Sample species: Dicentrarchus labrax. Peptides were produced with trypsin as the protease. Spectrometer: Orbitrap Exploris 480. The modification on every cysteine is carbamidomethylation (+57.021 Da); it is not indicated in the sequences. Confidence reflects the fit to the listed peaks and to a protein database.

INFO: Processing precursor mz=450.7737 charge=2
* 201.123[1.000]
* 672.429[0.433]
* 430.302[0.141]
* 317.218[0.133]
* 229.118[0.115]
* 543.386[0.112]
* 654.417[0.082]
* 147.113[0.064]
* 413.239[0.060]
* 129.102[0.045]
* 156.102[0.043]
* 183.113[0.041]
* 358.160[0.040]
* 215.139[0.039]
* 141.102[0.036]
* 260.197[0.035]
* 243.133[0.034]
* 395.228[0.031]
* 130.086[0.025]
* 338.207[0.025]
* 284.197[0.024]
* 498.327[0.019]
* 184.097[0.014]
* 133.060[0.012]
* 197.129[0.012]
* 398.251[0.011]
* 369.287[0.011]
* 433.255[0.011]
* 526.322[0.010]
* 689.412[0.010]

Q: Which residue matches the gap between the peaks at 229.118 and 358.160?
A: Gap: 129.042 | Match: glutamate (E) | Residue mass: 129.043

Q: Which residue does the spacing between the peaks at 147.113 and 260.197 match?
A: The gap is 113.084, which matches leucine or isoleucine (L/I), residue mass 113.084.

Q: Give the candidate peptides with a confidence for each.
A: DIEILGLK
Probability: 99%

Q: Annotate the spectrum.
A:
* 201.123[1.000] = a2+
* 672.429[0.433] = y6+
* 430.302[0.141] = y4+
* 317.218[0.133] = y3+
* 229.118[0.115] = b2+
* 543.386[0.112] = y5+
* 654.417[0.082] = y6-H2O+
* 147.113[0.064] = y1+
* 413.239[0.060] = int EILG
* 129.102[0.045] = y1-H2O+
* 156.102[0.043] = none
* 183.113[0.041] = none
* 358.160[0.040] = b3+
* 215.139[0.039] = int IE-CO
* 141.102[0.036] = none
* 260.197[0.035] = y2+
* 243.133[0.034] = int IE
* 395.228[0.031] = none
* 130.086[0.025] = y1-NH3+
* 338.207[0.025] = none
* 284.197[0.024] = int ILG
* 498.327[0.019] = none
* 184.097[0.014] = none
* 133.060[0.012] = none
* 197.129[0.012] = none
* 398.251[0.011] = none
* 369.287[0.011] = none
* 433.255[0.011] = none
* 526.322[0.010] = none
* 689.412[0.010] = none

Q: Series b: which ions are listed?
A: b2 and b3.

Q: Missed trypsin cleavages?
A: Zero.

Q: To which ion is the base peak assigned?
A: m/z: 201.123 | Ion: a2+ | Description: the first 2 residues (DI), charge 1+, minus CO

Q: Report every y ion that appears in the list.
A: y1, y2, y3, y4, y5 and y6.